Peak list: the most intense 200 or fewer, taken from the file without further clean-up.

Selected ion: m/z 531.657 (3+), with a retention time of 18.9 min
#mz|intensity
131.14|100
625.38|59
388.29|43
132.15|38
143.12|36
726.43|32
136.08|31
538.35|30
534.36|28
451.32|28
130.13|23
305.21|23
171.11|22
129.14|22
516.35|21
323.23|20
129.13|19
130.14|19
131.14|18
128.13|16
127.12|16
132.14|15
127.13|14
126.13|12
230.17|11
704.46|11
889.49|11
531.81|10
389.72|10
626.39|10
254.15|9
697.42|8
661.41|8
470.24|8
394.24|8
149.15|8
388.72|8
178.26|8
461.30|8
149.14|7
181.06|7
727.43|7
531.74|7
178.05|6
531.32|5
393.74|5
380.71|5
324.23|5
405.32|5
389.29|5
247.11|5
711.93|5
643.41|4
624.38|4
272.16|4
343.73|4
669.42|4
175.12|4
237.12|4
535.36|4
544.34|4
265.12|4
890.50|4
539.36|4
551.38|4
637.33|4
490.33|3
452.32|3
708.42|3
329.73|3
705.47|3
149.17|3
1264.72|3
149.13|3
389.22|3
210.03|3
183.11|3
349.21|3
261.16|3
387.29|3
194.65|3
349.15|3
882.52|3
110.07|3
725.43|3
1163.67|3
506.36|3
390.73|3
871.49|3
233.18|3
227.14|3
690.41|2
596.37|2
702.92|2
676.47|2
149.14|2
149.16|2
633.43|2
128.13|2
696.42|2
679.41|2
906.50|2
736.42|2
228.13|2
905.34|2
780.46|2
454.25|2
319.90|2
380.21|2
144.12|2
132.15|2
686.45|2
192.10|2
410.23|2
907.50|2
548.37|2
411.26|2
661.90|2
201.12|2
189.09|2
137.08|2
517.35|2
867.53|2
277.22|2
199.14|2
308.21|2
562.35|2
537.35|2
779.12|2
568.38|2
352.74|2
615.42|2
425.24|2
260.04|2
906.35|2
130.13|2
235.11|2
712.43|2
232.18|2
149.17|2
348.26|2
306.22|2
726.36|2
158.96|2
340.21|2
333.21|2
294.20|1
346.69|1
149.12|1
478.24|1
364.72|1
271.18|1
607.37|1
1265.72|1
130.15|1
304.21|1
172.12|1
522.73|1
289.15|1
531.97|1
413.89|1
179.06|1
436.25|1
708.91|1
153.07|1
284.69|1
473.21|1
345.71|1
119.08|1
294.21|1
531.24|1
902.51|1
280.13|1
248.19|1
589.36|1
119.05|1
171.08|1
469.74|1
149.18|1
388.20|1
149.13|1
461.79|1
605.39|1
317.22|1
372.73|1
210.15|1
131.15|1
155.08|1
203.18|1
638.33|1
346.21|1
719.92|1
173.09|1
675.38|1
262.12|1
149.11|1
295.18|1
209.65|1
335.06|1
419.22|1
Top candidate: AVTK[TMTpro]YTSSK[TMTpro] (very strong, 99%)
Modifications: a TMTpro tag on K4 and a TMTpro tag on K9 | Monoisotopic mass: 1591.9431 Da | Explained intensity: 66% | Backbone bonds with an ion: 7 of 8
Peaks accounted for: 126.13 (tag reporter); 127.12 (tag reporter); 127.13 (tag reporter); 128.13 (tag reporter); 128.13 (tag reporter); 129.13 (tag reporter); 129.14 (tag reporter); 130.13 (tag reporter); 130.13 (tag reporter); 130.14 (tag reporter); 130.15 (tag reporter); 131.14 (tag reporter); 131.14 (tag reporter); 131.15 (tag reporter); 132.14 (tag reporter); 132.15 (tag reporter); 132.15 (tag reporter); 136.08 (imm(Y)); 137.08 (imm(Y) iso1); 143.12 (a2+); 144.12 (a2+ iso1); 171.08 (internal-TS-H2O); 171.11 (b2+); 172.12 (b2+ iso1); 183.11 (internal-VT-H2O); 189.09 (internal-TS); 201.12 (internal-VT); 237.12 (internal-YT-CO); 247.11 (internal-YT-H2O); 254.15 (b3-H2O+); 265.12 (internal-YT); 272.16 (b3+); 305.21 (whole tag); 306.22 (whole tag iso1); 343.73 (b4-H2O++); 352.74 (b4++); 436.25 (y5-H2O++); 451.32 (y1+); 452.32 (y1+ iso1); 506.36 (internal-TK[TMTpro]-CO); 516.35 (internal-TK[TMTpro]-H2O); 517.35 (internal-TK[TMTpro]-H2O iso1); 534.36 (internal-TK[TMTpro]); 535.36 (internal-TK[TMTpro] iso1); 538.35 (y2+); 539.36 (y2+ iso1); 568.38 (internal-K[TMTpro]Y-CO); 596.37 (internal-K[TMTpro]Y); 607.37 (y3-H2O+); 615.42 (internal-VTK[TMTpro]-H2O); 625.38 (y3+); 626.39 (y3+ iso1); 633.43 (internal-VTK[TMTpro]); 661.41 (y6++); 661.90 (y6++ iso1); 676.47 (a4+); 679.41 (internal-TK[TMTpro]Y-H2O); 686.45 (b4-H2O+); 697.42 (internal-TK[TMTpro]Y); 702.92 (y7-H2O++); 704.46 (b4+); 705.47 (b4+ iso1); 708.42 (y4-H2O+); 711.93 (y7++); 712.43 (y7++ iso1); 726.43 (y4+); 727.43 (y4+ iso1); 867.53 (b5+); 871.49 (y5-H2O+); 889.49 (y5+); 890.50 (y5+ iso1)

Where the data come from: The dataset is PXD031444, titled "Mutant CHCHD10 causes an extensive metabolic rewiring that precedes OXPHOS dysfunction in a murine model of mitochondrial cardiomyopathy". In terms of species, the sample is from Mus musculus. Sample details: material: heart. The proteins underwent trypsin digestion. Recorded with HCD fragmentation (instrument: Orbitrap Fusion Lumos).